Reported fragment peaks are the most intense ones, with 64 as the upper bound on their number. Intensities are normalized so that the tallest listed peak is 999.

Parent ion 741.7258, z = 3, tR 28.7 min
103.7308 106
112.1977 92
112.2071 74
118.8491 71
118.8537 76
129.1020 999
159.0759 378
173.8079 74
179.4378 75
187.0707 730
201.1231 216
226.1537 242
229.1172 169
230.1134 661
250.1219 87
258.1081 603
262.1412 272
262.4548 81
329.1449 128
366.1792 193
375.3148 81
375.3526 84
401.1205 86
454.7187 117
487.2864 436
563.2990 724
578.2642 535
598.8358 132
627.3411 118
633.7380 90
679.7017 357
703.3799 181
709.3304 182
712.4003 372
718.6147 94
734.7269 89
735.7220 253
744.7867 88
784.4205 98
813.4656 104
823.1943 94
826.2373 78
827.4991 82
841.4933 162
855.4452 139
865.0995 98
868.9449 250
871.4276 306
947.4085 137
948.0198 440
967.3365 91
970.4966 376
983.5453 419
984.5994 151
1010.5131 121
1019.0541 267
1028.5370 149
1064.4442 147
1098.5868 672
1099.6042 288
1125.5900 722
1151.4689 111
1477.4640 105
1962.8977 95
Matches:
#1 DAAAGITRN(deam)VKPSQTPQPKDK, probability 99%
Modified residues: deamidation on N9; Formula: C94H159N29O33; Precursor error: -4.5 ppm; Intensity explained: 64%; Bond coverage: 10 of 20; Observed mass: 2222.156 Da
Matched peaks:
y2 262.1412
y4 487.2864
y6 712.4003
y9 1028.5370
y10 1125.5900
y10^2 563.2990
y11^2 627.3411
y17^2 948.0198
y18^2 983.5453
y19^2 1019.0541
b2 187.0707
b3 258.1081
b4 329.1449
b9 871.4276
b10 970.4966
b11 1098.5868
b17^2 868.9449
y1-H2O 129.1020
y9-H2O 1010.5131
a2 159.0759
a3 230.1134
parent-H2O^3 735.7220
int. KP 226.1537

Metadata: Organism of origin: Homo sapiens. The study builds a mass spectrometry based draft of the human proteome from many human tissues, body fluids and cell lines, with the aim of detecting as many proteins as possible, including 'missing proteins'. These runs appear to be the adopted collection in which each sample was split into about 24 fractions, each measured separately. Ions fragmented via HCD.